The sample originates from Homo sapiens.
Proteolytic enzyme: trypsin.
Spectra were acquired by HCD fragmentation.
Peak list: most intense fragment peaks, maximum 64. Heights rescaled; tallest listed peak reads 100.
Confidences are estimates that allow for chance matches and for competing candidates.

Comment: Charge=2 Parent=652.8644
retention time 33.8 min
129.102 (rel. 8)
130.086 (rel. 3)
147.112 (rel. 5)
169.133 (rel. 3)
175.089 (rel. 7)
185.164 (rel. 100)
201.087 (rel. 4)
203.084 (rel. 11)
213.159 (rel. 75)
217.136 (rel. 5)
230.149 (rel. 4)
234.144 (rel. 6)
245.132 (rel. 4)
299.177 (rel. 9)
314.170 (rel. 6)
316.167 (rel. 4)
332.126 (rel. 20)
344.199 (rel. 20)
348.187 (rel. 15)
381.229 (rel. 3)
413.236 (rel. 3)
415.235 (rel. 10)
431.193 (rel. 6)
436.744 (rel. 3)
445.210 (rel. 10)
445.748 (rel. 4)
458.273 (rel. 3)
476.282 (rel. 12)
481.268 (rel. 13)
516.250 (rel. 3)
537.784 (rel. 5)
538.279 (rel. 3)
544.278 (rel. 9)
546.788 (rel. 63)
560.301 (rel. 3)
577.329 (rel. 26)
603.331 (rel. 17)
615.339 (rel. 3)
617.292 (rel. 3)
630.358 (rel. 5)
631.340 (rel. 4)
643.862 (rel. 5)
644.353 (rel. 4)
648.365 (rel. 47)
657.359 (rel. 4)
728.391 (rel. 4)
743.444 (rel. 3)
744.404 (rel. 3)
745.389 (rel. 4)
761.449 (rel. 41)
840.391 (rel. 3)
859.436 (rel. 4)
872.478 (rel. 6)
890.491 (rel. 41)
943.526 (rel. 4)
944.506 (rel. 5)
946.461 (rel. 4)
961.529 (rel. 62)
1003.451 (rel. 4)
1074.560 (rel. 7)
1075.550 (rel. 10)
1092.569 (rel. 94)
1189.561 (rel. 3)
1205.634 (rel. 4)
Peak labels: 147.11 [y(1)], 234.14 [y(2)], 348.19 [y(3)], 476.28 [y(4)], 577.33 [y(5)], 648.37 [y(6)], 761.45 [y(7)], 381.23 [y(7)^2], 890.49 [y(8)], 445.75 [y(8)^2], 961.53 [y(9)], 481.27 [y(9)^2], 1092.57 [y(10)], 546.79 [y(10)^2], 603.33 [y(11)^2], 213.16 [b(2)], 344.20 [b(3)], 415.24 [b(4)], 544.28 [b(5)], 657.36 [b(6)], 129.10 [y(1)-18], 130.09 [y(1)-17], 458.27 [y(4)-18], 560.30 [y(5)-17], 630.36 [y(6)-18], 631.34 [y(6)-17], 743.44 [y(7)-18], 872.48 [y(8)-18], 436.74 [y(8)-18^2], 943.53 [y(9)-18], 944.51 [y(9)-17], 1074.56 [y(10)-18], 1075.55 [y(10)-17], 537.78 [y(10)-18^2], 538.28 [y(10)-17^2], 185.16 [a(2)], 643.86 [prec-18^2], 644.35 [prec-17^2], 175.09 [MA-28 internal], 201.09 [AE internal], 203.08 [MA internal], 217.14 [IM-28 internal], 230.15 [TK internal], 245.13 [IM internal], 314.17 [AEL internal], 316.17 [IMA internal], 332.13 [MAE internal], 445.21 [IMAE internal]
Top candidate: VIMAELATKNSK [confident]
PTMs: none
Chemical formula: C56H101N15O18S
Monoisotopic mass: 1303.7170 Da
Mass error: -2.1 ppm
Share of listed intensity explained: 93%
Bond coverage: 11 of 11
From protein: Nicotinamide/nicotinic acid mononucleotide adenylyltransferase 1 (NMNAT1, Q9HAN9)
Position in protein: 67-78
Order not fixed by the main ion series: none